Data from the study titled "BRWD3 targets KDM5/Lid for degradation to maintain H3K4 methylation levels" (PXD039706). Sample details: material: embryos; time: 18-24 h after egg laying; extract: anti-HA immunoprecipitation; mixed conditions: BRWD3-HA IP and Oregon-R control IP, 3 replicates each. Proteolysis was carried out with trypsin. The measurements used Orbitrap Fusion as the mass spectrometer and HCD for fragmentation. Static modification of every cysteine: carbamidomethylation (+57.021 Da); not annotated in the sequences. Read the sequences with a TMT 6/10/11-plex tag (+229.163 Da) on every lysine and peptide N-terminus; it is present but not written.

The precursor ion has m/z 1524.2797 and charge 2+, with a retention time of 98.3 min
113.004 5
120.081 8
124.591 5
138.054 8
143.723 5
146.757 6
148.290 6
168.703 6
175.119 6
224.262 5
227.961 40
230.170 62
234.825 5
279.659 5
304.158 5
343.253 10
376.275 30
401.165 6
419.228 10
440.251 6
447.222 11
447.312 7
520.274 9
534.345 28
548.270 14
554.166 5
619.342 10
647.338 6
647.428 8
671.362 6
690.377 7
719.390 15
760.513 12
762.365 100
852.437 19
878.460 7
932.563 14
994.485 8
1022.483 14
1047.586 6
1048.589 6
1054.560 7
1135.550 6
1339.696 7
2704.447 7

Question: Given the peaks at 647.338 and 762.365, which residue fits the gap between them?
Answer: The spacing of 115.027 matches aspartate (D), whose residue mass is 115.027.

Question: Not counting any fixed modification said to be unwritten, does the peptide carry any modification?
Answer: No modifications to list.

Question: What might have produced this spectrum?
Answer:
#1 GCTVDPYLFENFNTIDGDILSAK, 0.99

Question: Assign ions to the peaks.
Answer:
b5: 762.365
intact tag: 230.170
y1: 376.275
y3: 534.345
y7: 932.563
b3: 548.270
b7: 1022.483
y5: 760.513
b2: 447.222
a2: 419.228
a4: 619.342
a3: 520.274
y4: 647.428
a7: 994.485
immonium F: 120.081
y2: 447.312
y8 13C: 1048.589
b4: 647.338
internal-IDGD: 401.165
y8: 1047.586

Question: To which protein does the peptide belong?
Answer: GH08941p (qsm, Q7K3W4), residues 245 to 267.

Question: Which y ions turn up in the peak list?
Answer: y1, y2, y3, y4, y5, y7 and y8.

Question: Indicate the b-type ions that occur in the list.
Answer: b2, b3, b4, b5 and b7.